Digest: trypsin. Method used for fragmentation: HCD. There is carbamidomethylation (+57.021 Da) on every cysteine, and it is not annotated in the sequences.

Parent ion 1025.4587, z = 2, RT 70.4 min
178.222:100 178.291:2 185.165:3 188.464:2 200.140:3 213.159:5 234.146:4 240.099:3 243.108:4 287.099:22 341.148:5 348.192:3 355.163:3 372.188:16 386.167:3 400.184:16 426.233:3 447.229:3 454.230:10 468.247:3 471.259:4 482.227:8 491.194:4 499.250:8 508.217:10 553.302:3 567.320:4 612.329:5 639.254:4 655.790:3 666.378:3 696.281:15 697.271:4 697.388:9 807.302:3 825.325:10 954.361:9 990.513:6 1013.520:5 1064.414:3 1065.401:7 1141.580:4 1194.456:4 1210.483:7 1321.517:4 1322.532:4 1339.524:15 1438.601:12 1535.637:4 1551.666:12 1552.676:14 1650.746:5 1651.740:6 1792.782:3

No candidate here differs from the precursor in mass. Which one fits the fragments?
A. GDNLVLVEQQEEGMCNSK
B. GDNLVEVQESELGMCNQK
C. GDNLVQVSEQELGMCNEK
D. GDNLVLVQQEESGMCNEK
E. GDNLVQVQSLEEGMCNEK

Answer: A (GDNLVLVEQQEEGMCNSK). The b and y ion matches total 16 for A, 5 for B, 5 for C, 10 for D and 5 for E.

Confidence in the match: highly likely
Assignments:
185.165  int. LV-CO
213.159  int. LV
234.146  y2+
287.099  b3+
348.192  y3+
372.188  a4+
386.167  int. EQQ
400.184  b4+
471.259  a5+
482.227  b5-NH3+
491.194  y4-NH3+
499.250  b5+
508.217  y4+
612.329  b6+
639.254  y5+
696.281  y6+
807.302  y7-H2O+
825.325  y7+
954.361  y8+
1064.414  y9-H2O+
1065.401  y9-NH3+
1210.483  y10+
1321.517  y11-H2O+
1322.532  y11-H2O+ isotope
1339.524  y11+
1438.601  y12+
1551.666  y13+
1552.676  y13+ isotope
1650.746  y14+
1651.740  y14+ isotope